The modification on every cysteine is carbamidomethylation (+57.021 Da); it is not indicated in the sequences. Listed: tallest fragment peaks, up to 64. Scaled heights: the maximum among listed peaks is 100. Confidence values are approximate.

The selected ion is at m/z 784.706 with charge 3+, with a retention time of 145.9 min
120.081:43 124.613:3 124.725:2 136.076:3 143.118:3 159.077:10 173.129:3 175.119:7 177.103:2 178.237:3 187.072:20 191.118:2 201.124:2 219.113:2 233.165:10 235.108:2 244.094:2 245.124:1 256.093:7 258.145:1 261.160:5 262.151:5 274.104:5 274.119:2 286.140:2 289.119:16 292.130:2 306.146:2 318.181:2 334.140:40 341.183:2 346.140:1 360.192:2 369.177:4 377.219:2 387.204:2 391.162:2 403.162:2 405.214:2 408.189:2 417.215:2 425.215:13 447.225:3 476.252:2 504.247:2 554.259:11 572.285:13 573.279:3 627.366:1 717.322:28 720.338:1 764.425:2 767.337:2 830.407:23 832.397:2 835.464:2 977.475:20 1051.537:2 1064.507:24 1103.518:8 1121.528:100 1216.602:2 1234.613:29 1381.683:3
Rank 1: DASIVGFFDDSFSEAHSEFLK[Label:2H(4)], 90%
Modified residues: a SILAC label on K21 | Elemental formula: C107H146[2H]4N24O36 | Monoisotopic mass: 2351.0896 Da | Matched intensity: 18% | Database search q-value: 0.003 | Protein: Protein disulfide-isomerase A3 (PDIA3, P30101) | Residues: 153-173 | Taxon: Homo sapiens | Precursor neutral mass: 2351.096 Da
Peak assignments: immonium F (120.081); b2 (187.072); a2 (159.077); b3-H2O (256.093); b3 (274.104); b4-H2O (369.177); y9 (1051.537); y7 (835.464); y6 (764.425); y5 (627.366)

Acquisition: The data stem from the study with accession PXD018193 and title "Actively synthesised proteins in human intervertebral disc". Origin (species): Homo sapiens. Sample conditions: material: annulus fibrosus; clinical group: adolescent idiopathic scoliosis (young, non-degenerated); treatment: ex vivo explant culture with heavy arginine and lysine in hypoxia (1% oxygen); time: 7 days; medium: arginine- and lysine-free alpha-MEM with 10% dialysed FBS, Arg6 and Lys4. The enzyme used for digestion was trypsin. Spectra from Orbitrap Fusion Lumos, fragmentation method HCD.